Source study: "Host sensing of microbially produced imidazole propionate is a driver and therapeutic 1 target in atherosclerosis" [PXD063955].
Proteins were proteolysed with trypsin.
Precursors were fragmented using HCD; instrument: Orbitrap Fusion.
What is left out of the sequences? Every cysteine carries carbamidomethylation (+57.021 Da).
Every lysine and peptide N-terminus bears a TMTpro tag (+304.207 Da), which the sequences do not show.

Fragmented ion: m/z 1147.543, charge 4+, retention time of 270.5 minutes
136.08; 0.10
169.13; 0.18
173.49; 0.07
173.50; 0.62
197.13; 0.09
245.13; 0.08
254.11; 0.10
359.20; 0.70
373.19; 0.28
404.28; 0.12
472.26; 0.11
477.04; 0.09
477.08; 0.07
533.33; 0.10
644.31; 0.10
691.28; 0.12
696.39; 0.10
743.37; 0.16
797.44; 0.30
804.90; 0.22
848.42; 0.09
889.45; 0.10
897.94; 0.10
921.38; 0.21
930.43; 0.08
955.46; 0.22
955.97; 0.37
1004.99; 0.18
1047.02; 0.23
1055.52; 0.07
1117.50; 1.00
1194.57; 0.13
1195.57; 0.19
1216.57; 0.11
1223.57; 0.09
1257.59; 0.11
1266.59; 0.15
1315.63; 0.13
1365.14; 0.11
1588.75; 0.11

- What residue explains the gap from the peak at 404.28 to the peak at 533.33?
  They sit 129.05 apart, and that matches glutamate (E) (residue mass 129.04).

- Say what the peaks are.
  1117.50 (y10); 359.20 (y3); 955.97 (b14++ isotope); 797.44 (b4); 373.19 (PFQ internal); 804.90 (b11++); 955.46 (b14++); 921.38 (y8); 1004.99 (b15++); 169.13 (PV-CO internal); 1266.59 (b20++); 1315.63 (b8); 1194.57 (b18++); 691.28 (y6); 404.28 (b1); 1257.59 (b20-H2O++); 1588.75 (y14); 1216.57 (y11); 472.26 (PFQV internal); 644.31 (PSSPFQ internal); 696.39 (b3); 897.94 (b13++); 136.08 (Imm-Y); 533.33 (b2); 197.13 (PV internal); 848.42 (b12++); 245.13 (PF internal); 930.43 (y17++); 1055.52 (b16++)

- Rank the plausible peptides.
    VEYTPYEEGVHSVDVTYDGSPVPSSPFQVPVTEGCDPSR: firm, 99%